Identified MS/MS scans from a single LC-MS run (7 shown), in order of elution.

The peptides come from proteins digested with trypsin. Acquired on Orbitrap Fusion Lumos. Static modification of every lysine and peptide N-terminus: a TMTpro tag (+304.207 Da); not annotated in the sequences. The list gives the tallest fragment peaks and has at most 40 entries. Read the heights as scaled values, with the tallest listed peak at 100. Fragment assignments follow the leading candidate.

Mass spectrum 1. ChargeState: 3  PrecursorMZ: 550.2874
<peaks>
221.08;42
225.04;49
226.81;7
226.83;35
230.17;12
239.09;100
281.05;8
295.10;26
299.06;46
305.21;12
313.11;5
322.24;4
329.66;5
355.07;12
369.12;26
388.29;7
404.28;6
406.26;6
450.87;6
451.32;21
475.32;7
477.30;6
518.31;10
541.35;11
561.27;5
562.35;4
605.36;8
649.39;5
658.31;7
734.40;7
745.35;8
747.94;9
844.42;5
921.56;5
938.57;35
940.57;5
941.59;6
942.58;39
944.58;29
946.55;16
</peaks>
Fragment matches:
y5 561.27
y6 +P 658.31
y6++ 329.66
y7 +S 745.35
y8 +V 844.42
b1 +T 406.26
b2 +A 477.30
b3 +Q 605.36
b4 +E 734.40
tag ion 305.21
Rank 1: TAQEAVSPDEAAR (confidence 90%)

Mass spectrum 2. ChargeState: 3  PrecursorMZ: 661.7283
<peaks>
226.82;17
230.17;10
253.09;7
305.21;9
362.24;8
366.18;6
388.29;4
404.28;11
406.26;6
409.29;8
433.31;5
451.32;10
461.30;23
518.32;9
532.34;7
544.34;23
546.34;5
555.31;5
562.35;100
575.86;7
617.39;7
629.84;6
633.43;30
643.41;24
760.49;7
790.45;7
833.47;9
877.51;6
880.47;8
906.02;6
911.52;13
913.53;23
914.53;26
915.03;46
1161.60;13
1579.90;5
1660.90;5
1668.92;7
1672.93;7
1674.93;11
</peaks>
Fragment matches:
y1 +K 451.32
y7++ 575.86
y11 1579.90
y11++ 790.45
b1 +V 404.28
b5 833.47
y1-H2O 433.31
tag ion 305.21
Rank 1: VTVNDITETVRK (confidence 90%)

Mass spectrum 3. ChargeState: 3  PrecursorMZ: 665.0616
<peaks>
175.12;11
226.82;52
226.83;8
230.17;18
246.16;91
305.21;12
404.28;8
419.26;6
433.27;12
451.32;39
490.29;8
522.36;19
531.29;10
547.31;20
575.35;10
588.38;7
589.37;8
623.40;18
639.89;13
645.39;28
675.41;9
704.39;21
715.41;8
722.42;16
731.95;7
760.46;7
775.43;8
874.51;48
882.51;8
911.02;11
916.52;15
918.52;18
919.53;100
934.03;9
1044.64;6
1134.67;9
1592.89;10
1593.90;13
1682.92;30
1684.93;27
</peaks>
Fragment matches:
y1 +R 175.12
y2 +A 246.16
y5 +GID 531.29
y7 +AL 715.41
y10++ +AAK 645.39
b1 +N 419.26
b2 +A 490.29
b3 +V 589.37
b4 +D 704.39
b5 +A 775.43
b7++ +AK 639.89
b8++ +A 675.41
b9++ +L 731.95
b10++ +G 760.46
b12++ +ID 874.51
tag ion 305.21
Rank 1: NAVDAAKALGIDAR (confidence 99%)

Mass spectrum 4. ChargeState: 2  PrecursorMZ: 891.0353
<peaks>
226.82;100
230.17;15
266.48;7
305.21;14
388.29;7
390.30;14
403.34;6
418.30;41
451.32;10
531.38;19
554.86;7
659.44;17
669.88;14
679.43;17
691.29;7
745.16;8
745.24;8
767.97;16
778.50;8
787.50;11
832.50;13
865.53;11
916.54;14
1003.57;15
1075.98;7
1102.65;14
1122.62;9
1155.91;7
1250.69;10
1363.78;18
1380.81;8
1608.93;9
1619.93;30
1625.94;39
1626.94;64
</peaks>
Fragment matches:
y3 +KEV 679.43
y4 +V 778.50
y5 +S 865.53
y7 +QE 1122.62
y8 +Q 1250.69
y9 +L 1363.78
b1 +I 418.30
b2 +L 531.38
b3 +Q 659.44
b4 +Q 787.50
b5 +E 916.54
b6 +S 1003.57
b7 +V 1102.65
b8++ +K 767.97
b9++ +E 832.50
a1 390.30
tag ion 305.21
Rank 1: ILQQESVKEV (confidence 99%)

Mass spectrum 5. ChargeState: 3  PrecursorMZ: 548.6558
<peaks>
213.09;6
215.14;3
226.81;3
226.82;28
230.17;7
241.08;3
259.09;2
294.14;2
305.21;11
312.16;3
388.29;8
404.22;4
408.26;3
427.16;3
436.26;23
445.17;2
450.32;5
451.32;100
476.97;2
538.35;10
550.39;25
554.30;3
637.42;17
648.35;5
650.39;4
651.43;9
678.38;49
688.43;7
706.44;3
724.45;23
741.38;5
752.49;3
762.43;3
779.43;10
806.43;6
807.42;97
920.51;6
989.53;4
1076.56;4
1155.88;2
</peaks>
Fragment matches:
y1 +K 451.32
y2 +V 550.39
y3 +S 637.42
y4 +S 724.45
b1 +M 436.26
b3 +LE 678.38
b4 +E 807.42
b5 +I 920.51
y4-H2O 706.44
b6-H2O 989.53
b7-H2O 1076.56
a1 408.26
a3 650.39
a4 779.43
int. EE-H2O 241.08
int. EE 259.09
tag ion 305.21
Rank 1: MLEEISSVK (confidence 99%)

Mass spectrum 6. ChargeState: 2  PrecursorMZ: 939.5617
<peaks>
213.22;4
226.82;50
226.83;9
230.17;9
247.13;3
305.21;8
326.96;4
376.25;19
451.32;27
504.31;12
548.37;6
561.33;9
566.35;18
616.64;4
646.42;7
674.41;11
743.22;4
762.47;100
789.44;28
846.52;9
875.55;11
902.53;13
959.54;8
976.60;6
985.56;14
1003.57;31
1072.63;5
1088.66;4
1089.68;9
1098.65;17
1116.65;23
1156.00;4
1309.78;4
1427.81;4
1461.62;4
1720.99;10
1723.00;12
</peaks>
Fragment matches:
y1 +K 451.32
y2 +D 566.35
y4 +PV 762.47
y5 +I 875.55
y6 +T 976.60
y7 +L 1089.68
b1 +A 376.25
b2 +Q 504.31
b3 +G 561.33
b4 +L 674.41
b5 +D 789.44
b6 +L 902.53
b7 +T 1003.57
b8 +I 1116.65
b11 +PVD 1427.81
b7-H2O 985.56
b8-H2O 1098.65
a4 646.42
a8 1088.66
tag ion 305.21
Rank 1: AQGLDLTIPVDK (confidence 99%)

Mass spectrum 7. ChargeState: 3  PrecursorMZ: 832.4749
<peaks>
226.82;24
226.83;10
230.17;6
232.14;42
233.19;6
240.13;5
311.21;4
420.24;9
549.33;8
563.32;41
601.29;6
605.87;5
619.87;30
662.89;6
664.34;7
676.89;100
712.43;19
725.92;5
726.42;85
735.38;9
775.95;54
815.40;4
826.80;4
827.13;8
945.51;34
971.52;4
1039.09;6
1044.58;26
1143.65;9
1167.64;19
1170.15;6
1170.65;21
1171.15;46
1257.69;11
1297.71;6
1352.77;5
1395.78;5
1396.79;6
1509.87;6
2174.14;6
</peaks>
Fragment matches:
y2 +GR 232.14
y6 664.34
y7 +A 735.38
y9 +IP 945.51
y10 +V 1044.58
y11 +V 1143.65
y12 +N 1257.69
b1 +D 420.24
b5++ 563.32
b6++ +I 619.87
b7 +N 1352.77
b7++ 676.89
b8++ +V 726.42
b9++ +V 775.95
y8-NH3 815.40
precursor-NH3+++ 826.80
int. PAA 240.13
int. PAAVFD 601.29
precursor-NH3+++ M+1 827.13
Rank 1: DKSGEINVVIPAAVFDGR (confidence 99%)